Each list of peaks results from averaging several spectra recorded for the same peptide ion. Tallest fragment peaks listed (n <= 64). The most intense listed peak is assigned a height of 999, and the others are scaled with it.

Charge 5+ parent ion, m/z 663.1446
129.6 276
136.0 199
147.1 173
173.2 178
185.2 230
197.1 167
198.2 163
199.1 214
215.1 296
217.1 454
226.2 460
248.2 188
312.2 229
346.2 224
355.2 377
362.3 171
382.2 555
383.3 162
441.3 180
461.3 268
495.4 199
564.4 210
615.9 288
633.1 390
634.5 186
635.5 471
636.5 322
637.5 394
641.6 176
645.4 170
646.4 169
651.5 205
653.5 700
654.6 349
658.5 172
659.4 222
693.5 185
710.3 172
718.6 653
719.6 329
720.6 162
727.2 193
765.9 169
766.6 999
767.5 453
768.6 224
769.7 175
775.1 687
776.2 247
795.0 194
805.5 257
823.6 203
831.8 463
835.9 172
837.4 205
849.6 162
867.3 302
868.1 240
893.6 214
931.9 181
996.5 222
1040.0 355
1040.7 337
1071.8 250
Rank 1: MIHISALPQEISEEAILN[+0.9840]HLSEHGTVVNTK (very likely)
Modified residues: deamidation on N18; Elemental formula: C144H235N39O48S; Monoisotopic mass: 3310.6867 Da; Explained intensity: 44%; Bond coverage: 13 of 29; Residues whose order the peaks leave open: M1-H3, S5-A6, P8-I11, S12-E14, I16-L20, S21-H23, G24-V26
Peak annotations: y1 (147.1) | a2 (217.1) | y2 (248.2) | y3 (362.3) | b3 (382.2) | b3 13C (383.3) | y4 (461.3) | b4 (495.4) | b5-H2O (564.4) | b6-H2O (635.5) | b6 (653.5) | b6 13C (654.6) | y7 (718.6) | y7 13C (719.6) | b7 (766.6) | b7 13C (767.5) | y15++ (831.8) | y16++ (867.3) | b18++ or y18++ (996.5) | y19++ (1040.0) | y10 (1071.8)

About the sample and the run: The biological source of the sample is Zea mays. For these spectra the fragmentation method was HCD. Fragment masses are of low resolution, good to about 0.5 m/z.